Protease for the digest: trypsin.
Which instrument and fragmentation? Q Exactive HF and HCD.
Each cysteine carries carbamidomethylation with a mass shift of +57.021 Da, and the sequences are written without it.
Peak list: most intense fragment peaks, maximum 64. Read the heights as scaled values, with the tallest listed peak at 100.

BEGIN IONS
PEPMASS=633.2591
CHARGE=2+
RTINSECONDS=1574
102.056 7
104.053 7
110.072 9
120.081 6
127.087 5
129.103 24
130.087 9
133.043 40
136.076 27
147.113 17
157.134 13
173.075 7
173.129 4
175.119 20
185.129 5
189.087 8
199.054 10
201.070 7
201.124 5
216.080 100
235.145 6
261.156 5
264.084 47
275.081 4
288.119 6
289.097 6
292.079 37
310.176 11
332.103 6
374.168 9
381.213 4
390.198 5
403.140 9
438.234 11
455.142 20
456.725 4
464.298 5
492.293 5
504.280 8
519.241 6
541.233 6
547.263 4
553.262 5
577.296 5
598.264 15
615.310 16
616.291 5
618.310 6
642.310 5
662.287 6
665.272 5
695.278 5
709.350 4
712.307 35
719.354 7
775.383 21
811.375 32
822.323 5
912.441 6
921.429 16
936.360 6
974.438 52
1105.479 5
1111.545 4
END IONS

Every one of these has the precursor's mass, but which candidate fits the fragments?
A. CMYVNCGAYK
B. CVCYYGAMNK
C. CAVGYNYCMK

Choice A (CMYVNCGAYK). Matched fragment ions of the b and y series: 11 for A, 3 for B and 3 for C.

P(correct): 0.99
Fragment ions:
M immonium	104.053
y1-H2O	129.103
y1-NH3	130.087
a1	133.043
Y immonium	136.076
y1	147.113
a2	264.084
int NC	275.081
int CGA	289.097
b2	292.079
y2	310.176
int NCG	332.103
y3	381.213
int NCGA	403.140
y4	438.234
b3	455.142
y5	598.264
y6-NH3	695.278
y6	712.307
y7	811.375
y8	974.438
y9	1105.479